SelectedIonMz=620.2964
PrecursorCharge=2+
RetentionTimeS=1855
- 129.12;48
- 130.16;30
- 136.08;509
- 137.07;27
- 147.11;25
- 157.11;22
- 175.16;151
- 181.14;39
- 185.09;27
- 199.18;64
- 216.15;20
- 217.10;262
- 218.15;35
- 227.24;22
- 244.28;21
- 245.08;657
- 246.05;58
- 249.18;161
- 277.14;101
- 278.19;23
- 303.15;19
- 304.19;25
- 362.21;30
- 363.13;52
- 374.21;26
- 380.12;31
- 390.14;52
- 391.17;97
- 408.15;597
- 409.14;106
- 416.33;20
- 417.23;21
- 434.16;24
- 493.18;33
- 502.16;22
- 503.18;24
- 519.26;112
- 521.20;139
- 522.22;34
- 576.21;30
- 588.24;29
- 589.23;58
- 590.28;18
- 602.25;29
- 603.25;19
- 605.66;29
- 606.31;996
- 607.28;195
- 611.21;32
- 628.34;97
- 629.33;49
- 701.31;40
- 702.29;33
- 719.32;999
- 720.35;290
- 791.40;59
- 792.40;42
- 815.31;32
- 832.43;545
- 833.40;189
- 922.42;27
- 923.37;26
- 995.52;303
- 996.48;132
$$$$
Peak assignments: 175.16 = y1 +R; 304.19 = y2 +E; 391.17 = y3 +S; 519.26 = y4 +Q; 606.31 = y5 +S; 719.32 = y6 +I; 832.43 = y7 +L; 995.52 = y8 +Y; 245.08 = b2 +DE; 408.15 = b3 +Y; 521.20 = b4 +L; 157.11 = y1-H2O; 374.21 = y3-NH3; 502.16 = y4-NH3; 588.24 = y5-H2O; 589.23 = y5-NH3; 701.31 = y6-H2O; 390.14 = b3-H2O; 503.18 = b4-H2O; 217.10 = a2; 380.12 = a3; 493.18 = a4; 136.08 = Imm-Y; 409.14 = b3 13C; 522.22 = b4 13C; 590.28 = y5-NH3 13C; 607.28 = y5 13C; 720.35 = y6 13C; 833.40 = y7 13C; 996.48 = y8 13C
Candidate sequences:
1) DEYLISQSER (confidence 99%)
Precursor error: +0.3 ppm
Matched intensity: 83%
From protein: Titin (TTN, Q8WZ42)
Order taken from the database: D1-E2

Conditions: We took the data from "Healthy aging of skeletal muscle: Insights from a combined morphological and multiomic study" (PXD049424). The material is from Homo sapiens. Sample conditions: material: skeletal muscle biopsy; clinical group: healthy (no neuromuscular disorder); extract: whole tissue protein lysate, tryptic digest. Cleavage enzyme: trypsin. The fragmentation method was HCD, and the measurements were made on Orbitrap Fusion Lumos. Fragments were measured at unit resolution, so match them within 0.5 m/z.